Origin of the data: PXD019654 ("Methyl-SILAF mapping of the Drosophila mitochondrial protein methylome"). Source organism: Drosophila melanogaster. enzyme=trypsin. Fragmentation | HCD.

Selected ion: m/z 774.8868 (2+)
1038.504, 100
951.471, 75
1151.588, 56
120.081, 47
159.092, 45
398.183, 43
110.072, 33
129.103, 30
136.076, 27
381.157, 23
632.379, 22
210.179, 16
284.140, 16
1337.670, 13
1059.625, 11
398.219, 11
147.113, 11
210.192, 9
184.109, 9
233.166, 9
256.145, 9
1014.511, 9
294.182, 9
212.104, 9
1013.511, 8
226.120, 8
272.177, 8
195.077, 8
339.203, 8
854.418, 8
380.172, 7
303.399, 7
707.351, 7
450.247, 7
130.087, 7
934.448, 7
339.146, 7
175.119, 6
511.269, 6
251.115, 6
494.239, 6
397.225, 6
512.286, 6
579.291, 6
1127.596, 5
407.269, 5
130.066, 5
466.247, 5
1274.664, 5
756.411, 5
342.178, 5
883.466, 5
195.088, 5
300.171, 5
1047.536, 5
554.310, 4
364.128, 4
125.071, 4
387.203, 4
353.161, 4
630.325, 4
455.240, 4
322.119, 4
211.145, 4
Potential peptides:
- NPWLSPFQEFQR (0.99)
PTMs: none | Error: +4.5 ppm | Bond coverage: 9 of 11 | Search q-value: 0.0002 | Taxon: Drosophila melanogaster | Precursor neutral mass: 1547.759 Da | Order not fixed by the main ion series: N1-P2, F10-Q11
Fragment assignments: 120.081 [imm F], 159.092 [imm W], 175.119 [y1], 184.109 [a2], 195.077 [b2-NH3], 212.104 [b2], 256.145 [int. PW-CO], 272.177 [int. WL-CO], 284.140 [int. PW], 300.171 [int. WL], 380.172 [b3-H2O], 381.157 [b3-NH3], 387.203 [int. WLS], 397.225 [int. PWL], 398.183 [b3], 450.247 [y3], 494.239 [b4-NH3], 511.269 [b4], 579.291 [y4], 707.351 [y5], 854.418 [y6], 934.448 [y7-NH3], 951.471 [y7], 1038.504 [y8], 1151.588 [y9], 1337.670 [y10]